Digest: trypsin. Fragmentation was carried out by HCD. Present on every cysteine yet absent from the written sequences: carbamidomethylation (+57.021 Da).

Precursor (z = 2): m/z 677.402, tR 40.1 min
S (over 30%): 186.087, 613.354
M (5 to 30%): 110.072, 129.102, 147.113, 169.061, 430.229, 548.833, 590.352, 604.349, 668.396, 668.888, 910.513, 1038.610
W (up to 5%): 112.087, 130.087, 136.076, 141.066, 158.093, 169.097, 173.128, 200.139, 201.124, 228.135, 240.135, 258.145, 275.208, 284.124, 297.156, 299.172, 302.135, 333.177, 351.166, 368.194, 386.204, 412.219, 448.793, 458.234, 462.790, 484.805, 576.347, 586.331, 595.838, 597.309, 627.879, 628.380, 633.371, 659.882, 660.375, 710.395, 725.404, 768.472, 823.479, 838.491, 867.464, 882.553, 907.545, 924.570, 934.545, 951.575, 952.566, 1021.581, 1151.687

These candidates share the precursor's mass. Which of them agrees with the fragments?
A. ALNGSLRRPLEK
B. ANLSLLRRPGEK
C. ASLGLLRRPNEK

B (ANLSLLRRPGEK). Matches (b and y ions) = 3 for A, 12 for B and 2 for C.

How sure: 0.99
Identified fragments: 147.113 y1, 333.177 y3, 430.229 y4, 586.331 y5, 484.805 y8++, 186.087 b2, 299.172 b3, 386.204 b4, 768.472 b7, 924.570 b8, 462.790 b8++, 604.349 b11++, 129.102 y1-H2O, 130.087 y1-NH3, 258.145 y2-H2O, 412.219 y4-H2O, 725.404 y6-NH3, 838.491 y7-NH3, 951.575 y8-NH3, 1038.610 y9-NH3, 1151.687 y10-NH3, 576.347 y10-NH3++, 633.371 y11-NH3++, 169.061 b2-NH3, 368.194 b4-H2O, 907.545 b8-NH3, 595.838 b11-NH3++, 158.093 a2, 668.396 prec-H2O++, 668.888 prec-NH3++, 173.128 int. LS-CO, 200.139 int. NL-CO, 201.124 int. LS, 228.135 int. NL, 284.124 int. PGE, 112.087 immonium R-NH3